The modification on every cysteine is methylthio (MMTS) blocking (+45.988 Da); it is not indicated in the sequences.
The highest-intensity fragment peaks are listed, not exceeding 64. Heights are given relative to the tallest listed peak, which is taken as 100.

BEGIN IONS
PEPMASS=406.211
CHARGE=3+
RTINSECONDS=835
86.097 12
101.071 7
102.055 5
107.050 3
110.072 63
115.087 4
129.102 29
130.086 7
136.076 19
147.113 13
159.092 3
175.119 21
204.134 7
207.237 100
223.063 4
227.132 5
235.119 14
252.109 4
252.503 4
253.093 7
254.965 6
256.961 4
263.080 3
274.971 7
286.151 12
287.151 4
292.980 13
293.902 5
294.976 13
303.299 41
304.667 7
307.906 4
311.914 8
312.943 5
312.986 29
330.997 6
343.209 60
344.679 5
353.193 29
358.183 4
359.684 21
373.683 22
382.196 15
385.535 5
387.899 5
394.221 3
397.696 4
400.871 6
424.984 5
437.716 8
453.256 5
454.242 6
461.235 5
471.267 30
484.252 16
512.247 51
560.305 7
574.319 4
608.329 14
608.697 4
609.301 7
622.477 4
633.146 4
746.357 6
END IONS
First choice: REPEPHQPAR (prob. 99%)
PTMs: none; Theoretical neutral mass: 1215.6109 Da; Matched intensity: 46%; Source protein: EH domain-binding protein 1 (Ehbp1, Q69ZW3); Location: 603-612; Taxon: Mus musculus; Order taken from the database: R1-E2, P3-E4, P8-A9
Peak identities: 175.119 y1 | 343.209 y3 | 471.267 y4 | 608.329 y5 | 304.667 y5 2+ | 353.193 y6 2+ | 286.151 b2 | 512.247 b4 | 609.301 b5 | 746.357 b6 | 373.683 b6 2+ | 437.716 b7 2+ | 453.256 y4-H2O | 454.242 y4-NH3 | 344.679 y6-NH3 2+ | 484.252 a4 | 235.119 int(PH) | 101.071 immonium Q | 102.055 immonium E | 110.072 immonium H

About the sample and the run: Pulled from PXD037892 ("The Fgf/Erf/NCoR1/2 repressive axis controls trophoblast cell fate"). Species of origin: Mus musculus. Recorded for this sample: strain: TSGFP trophoblast stem cell line; material: trophoblast stem cells; genotype: Tbl1x-3xFlag overexpression; treatment: PD0325901; dose: 3 µM; extract: anti-FLAG co-immunoprecipitation of nuclear extract, on-bead digest; method: Q Exactive HF. Protein digestion was performed with trypsin. Spectra were acquired by HCD fragmentation.